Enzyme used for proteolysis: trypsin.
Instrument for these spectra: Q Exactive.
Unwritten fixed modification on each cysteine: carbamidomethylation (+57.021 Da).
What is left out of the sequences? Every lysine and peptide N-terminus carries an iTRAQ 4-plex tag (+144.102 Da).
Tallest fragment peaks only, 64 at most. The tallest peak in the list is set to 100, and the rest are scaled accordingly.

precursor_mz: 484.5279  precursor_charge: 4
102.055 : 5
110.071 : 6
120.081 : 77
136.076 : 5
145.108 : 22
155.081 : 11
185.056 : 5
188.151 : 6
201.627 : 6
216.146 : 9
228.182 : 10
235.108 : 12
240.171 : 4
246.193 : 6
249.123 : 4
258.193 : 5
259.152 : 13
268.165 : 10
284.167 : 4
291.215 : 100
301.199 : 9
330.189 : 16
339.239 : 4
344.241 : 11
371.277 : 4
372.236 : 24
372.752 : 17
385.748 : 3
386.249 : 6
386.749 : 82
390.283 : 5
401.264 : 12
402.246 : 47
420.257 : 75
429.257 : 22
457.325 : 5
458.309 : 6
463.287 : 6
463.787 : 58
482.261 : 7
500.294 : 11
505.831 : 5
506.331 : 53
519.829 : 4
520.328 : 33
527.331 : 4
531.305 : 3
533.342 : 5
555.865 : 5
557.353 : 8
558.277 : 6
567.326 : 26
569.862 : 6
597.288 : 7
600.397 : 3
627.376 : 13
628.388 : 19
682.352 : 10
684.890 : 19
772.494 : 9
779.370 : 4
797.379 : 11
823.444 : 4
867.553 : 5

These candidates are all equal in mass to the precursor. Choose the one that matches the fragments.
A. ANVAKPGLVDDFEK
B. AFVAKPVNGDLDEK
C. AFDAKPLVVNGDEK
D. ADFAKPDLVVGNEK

Selected: A, ANVAKPGLVDDFEK.

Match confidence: 99%
Ions assigned: y1 = 291.215, y2 = 420.257, y3 = 567.326, y3^2 = 284.167, y4 = 682.352, y5 = 797.379, b1 = 216.146, b2 = 330.189, b3 = 429.257, b4 = 500.294, b5 = 772.494, b5^2 = 386.749, b7^2 = 463.787, b8^2 = 520.328, b9^2 = 569.862, b10^2 = 627.376, b11^2 = 684.890, y2-H2O = 402.246, y2-H2O^2 = 201.627, y5-H2O = 779.370, a1 = 188.151, a3 = 401.264, int(PG) = 155.081, int(PGL) = 268.165, int(AK) = 344.241, int(PGLVD) = 482.261, int(NVAK) = 557.353, int(PGLVDD) = 597.288, immonium E = 102.055, immonium F = 120.081, cleaved tag = 145.108